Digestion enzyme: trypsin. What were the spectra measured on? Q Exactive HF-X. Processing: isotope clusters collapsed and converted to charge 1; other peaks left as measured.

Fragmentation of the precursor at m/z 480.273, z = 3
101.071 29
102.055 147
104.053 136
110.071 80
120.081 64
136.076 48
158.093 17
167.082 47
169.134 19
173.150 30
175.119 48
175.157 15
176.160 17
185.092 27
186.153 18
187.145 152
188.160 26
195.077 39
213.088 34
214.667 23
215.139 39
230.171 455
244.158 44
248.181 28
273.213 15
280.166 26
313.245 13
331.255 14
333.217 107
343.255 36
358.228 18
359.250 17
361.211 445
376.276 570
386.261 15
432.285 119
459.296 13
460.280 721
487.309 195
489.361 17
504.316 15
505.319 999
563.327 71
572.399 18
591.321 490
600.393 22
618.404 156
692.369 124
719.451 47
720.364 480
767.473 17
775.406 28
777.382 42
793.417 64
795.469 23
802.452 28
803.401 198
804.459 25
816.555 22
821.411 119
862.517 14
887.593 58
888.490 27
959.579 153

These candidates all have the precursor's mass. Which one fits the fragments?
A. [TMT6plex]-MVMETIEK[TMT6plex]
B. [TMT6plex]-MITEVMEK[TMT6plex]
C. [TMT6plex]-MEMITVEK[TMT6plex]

[TMT6plex]-MVMETIEK[TMT6plex], listed as A. Ion types: b and y; matched: 9 for A, 3 for B and 3 for C.

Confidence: very strong
Annotated peaks: {"376.276": "y(1)", "505.319": "y(2)", "618.404": "y(3)", "719.451": "y(4)", "361.211": "b(1)", "460.280": "b(2)", "591.321": "b(3)", "720.364": "b(4)", "821.411": "b(5)", "359.250": "y(1)-NH3", "487.309": "y(2)-H2O", "244.158": "y(2)-H2O^2+", "600.393": "y(3)-H2O", "803.401": "b(5)-H2O", "333.217": "a(1)", "432.285": "a(2)", "563.327": "a(3)", "692.369": "a(4)", "793.417": "a(5)", "187.145": "internal TI-CO", "215.139": "internal TI", "102.055": "E immonium", "104.053": "M immonium", "230.171": "whole tag"}